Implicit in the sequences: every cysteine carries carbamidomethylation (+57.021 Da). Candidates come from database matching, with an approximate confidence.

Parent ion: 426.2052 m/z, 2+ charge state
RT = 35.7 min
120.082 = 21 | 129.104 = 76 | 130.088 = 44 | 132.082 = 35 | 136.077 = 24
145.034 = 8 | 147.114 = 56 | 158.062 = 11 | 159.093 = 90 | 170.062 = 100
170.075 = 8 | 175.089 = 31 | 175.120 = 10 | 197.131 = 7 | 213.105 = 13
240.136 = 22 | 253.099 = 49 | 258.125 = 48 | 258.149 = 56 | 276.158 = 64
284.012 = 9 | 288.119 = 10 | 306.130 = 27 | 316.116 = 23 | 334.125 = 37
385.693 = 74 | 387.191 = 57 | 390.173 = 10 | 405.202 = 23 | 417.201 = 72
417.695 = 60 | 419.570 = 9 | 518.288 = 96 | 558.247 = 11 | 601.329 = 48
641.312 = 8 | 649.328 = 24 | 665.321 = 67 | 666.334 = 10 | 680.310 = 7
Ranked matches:
1. WM(+15.99)IEEK - 70%
2. WM(+15.99)LEEK - 30%
Measured neutral mass: 850.396 Da
Peak labels under the best match:
- 129.104: y1-H2O
- 130.088: y1-NH3
- 147.114: y1
- 159.093: Imm-W
- 258.149: y2-H2O
- 276.158: y2
- 306.130: a2
- 316.116: b2-H2O
- 334.125: b2
- 387.191: y3-H2O
- 390.173: int M(+15.99)IE
- 405.202: y3
- 417.201: prec-H2O++
- 417.695: prec-NH3++
- 518.288: y4
- 558.247: b4-H2O
- 601.329: y5-CH4SO
- 665.321: y5

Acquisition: Sample from Homo sapiens. Enzyme used for proteolysis: trypsin. The spectra were recorded with HCD fragmentation.